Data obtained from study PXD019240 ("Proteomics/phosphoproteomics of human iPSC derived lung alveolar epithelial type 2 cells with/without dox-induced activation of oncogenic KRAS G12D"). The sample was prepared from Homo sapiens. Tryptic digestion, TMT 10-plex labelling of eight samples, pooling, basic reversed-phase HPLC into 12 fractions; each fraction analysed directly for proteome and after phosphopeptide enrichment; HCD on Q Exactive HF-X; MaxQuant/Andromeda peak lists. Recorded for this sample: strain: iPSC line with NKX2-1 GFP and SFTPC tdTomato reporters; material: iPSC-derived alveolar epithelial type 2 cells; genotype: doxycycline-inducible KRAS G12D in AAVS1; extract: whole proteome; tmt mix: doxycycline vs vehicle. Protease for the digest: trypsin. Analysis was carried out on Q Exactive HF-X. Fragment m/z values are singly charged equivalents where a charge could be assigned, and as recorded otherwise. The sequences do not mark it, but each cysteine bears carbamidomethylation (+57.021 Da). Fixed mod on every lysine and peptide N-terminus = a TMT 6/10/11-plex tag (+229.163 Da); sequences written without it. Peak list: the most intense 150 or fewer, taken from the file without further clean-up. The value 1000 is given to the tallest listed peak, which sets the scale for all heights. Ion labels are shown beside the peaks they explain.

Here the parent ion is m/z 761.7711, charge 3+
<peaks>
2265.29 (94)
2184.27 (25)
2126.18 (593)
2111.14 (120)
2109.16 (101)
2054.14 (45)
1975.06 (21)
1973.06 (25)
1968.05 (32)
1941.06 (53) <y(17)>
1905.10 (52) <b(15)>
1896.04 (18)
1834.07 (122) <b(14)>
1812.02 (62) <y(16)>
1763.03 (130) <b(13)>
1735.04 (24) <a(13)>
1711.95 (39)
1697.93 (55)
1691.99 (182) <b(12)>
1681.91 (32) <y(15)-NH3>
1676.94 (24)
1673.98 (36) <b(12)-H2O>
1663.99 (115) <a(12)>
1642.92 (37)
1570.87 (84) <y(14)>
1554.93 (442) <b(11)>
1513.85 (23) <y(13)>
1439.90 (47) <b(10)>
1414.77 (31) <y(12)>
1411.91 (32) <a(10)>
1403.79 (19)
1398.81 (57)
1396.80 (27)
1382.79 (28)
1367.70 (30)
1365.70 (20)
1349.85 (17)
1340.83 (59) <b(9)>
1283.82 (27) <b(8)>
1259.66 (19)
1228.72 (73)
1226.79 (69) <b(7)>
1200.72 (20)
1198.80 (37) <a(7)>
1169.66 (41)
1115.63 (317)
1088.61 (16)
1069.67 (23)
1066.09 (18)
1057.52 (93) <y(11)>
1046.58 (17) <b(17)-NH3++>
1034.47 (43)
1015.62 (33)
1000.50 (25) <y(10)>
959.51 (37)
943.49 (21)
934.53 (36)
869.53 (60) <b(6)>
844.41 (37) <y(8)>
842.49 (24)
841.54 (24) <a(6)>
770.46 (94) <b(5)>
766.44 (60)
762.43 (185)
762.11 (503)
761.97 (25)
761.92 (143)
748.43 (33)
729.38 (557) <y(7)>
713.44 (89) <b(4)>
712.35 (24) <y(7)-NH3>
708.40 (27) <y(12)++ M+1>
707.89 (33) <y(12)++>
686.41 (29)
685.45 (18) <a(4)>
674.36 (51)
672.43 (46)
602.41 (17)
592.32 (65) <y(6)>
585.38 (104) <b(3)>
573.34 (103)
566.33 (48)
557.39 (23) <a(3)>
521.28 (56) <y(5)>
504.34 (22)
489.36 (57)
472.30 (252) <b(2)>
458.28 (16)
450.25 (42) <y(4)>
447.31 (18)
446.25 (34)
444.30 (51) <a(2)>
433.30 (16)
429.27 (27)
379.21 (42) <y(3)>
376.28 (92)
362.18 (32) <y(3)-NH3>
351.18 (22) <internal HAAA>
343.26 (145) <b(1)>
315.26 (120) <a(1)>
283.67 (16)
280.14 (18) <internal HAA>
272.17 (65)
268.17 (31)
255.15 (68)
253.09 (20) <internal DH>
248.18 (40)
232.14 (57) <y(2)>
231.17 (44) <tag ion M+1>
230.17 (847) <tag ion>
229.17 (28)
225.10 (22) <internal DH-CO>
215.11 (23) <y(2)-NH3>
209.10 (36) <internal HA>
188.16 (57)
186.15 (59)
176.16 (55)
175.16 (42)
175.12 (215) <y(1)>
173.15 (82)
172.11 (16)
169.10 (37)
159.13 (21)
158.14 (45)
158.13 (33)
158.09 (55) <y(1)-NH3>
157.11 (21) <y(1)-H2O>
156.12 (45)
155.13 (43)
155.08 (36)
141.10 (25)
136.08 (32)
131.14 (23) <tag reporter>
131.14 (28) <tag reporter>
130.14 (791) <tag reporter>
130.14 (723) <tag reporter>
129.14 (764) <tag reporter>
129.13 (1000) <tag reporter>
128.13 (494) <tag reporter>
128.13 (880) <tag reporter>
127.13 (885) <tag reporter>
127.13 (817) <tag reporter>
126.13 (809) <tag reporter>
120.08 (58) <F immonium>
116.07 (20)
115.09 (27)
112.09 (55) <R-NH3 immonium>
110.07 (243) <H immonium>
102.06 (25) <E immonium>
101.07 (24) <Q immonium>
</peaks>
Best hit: LELQGVKGGVDHAAAFGR (99%)
Modifications: only the fixed ones
Precursor error: +0.6 ppm
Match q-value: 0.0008
Organism: Homo sapiens
Precursor neutral mass: 2282.291 Da
Residues whose order the peaks leave open: none